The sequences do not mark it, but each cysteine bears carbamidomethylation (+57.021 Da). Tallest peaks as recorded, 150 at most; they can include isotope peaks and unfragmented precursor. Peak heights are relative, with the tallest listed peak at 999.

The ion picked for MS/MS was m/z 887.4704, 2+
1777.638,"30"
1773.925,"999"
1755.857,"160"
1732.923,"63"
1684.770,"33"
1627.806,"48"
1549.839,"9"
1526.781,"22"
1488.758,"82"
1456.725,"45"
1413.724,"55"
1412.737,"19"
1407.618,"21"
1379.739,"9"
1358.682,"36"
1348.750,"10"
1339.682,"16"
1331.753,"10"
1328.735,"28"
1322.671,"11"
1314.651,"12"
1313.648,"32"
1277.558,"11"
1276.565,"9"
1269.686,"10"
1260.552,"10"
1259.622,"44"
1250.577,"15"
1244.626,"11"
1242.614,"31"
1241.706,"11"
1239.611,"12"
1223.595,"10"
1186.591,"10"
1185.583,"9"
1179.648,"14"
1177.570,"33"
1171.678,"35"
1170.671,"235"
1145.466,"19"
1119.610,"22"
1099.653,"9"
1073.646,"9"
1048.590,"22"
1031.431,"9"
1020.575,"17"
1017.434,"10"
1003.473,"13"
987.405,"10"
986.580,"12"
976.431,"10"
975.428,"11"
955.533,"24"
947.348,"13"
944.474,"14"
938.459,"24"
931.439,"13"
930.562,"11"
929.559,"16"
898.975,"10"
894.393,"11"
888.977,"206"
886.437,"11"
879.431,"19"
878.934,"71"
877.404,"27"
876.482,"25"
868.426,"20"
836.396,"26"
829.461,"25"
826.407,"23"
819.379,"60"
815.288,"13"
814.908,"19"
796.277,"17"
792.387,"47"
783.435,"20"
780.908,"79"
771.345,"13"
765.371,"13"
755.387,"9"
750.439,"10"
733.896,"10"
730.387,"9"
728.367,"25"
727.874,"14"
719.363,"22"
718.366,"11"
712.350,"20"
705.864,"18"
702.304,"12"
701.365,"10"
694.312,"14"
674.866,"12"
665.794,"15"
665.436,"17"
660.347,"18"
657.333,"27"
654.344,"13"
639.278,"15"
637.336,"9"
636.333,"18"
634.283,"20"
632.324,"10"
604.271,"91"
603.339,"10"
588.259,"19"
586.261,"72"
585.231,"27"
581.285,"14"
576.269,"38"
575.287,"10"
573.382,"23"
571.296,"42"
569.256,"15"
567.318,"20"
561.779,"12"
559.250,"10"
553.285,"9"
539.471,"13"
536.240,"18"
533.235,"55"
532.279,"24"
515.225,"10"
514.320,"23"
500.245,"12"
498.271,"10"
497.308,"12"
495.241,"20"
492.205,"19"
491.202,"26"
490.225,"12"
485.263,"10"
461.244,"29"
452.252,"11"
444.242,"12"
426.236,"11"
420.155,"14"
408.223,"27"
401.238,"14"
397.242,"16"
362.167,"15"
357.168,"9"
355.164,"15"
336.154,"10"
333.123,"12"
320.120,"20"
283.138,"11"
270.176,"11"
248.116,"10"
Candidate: LTACSAPSGGEVALTVLK
Confidence in the match: strong
Mods: only the fixed ones | Monoisotopic mass: 1772.9342 Da | Precursor mass error: -4.5 ppm | Explained intensity: 37% | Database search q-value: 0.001 | Protein: Glutathione hydrolase (PDIGIT_LOCUS14827, A0A9W4UVT7) | Residues: 362-379 | Species: Periconia digitata | Observed mass: 1772.926 Da
Assigned peaks: 1773.93 = prec | 1170.67 = y(12) | 604.27 = b(6) | 1488.76 = y(15) | 586.26 = b(6)-H2O | 533.24 = b(5) | 1627.81 = b(17) | 1171.68 = y(12) isotope | 1328.74 = y(14) | 929.56 = y(9) | 986.58 = y(10) | 1241.71 = y(13) | 930.56 = y(9) isotope | 515.23 = b(5)-H2O | 1031.43 = b(11)

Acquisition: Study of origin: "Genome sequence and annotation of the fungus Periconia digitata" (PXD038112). Source species: Periconia digitata. Recorded for this sample: strain: Y3 (CNCM I-4278); material: mycelium. Digestion was done with trypsin. Instrument: timsTOF Pro.